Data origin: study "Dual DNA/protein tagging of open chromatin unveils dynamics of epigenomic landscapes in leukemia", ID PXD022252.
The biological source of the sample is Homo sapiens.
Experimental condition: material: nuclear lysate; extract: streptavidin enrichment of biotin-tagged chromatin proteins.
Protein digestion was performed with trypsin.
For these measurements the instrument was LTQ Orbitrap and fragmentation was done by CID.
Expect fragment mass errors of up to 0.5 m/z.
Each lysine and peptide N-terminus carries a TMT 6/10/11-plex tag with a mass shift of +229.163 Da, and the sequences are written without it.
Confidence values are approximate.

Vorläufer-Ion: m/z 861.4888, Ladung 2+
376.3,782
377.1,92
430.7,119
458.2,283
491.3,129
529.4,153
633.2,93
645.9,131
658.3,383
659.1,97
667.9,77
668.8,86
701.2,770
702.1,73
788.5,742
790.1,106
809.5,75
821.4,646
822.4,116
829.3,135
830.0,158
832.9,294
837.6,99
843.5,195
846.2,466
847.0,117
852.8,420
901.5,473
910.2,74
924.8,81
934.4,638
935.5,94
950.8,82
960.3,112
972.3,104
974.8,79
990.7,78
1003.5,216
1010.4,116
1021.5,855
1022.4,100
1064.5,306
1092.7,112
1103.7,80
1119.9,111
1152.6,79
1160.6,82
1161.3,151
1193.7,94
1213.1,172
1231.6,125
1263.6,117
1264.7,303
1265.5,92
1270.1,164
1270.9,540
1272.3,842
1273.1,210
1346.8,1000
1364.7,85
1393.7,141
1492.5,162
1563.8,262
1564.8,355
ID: VEAEYLSPLDK
Match probability: 99%
Modified residues: only the fixed ones; Elemental formula: C73[13C]8H130N14[15N]2O24; Calculated monoisotopic mass: 1720.9653 Da; Precursor mass error: -1.3 ppm; Intensity explained: 58%; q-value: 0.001; Residues whose order the peaks leave open: P8-L9
Ions assigned: y1+ at 376.3; y1+ 13C at 377.1; b2+ at 458.2; y2+ at 491.3; b3+ at 529.4; b4+ at 658.3; y4+ at 701.2; y4+ 13C at 702.1; y5+ at 788.5; b5+ at 821.4; b5+ 13C at 822.4; precursor-H2O++ at 852.8; y6+ at 901.5; b6+ at 934.4; b6+ 13C at 935.5; b7-H2O+ at 1003.5; b7+ at 1021.5; b7+ 13C at 1022.4; y7+ at 1064.5; y8+ at 1193.7; b9+ at 1231.6; y9+ at 1264.7; y9+ 13C at 1265.5; b10+ at 1346.8; y10+ at 1393.7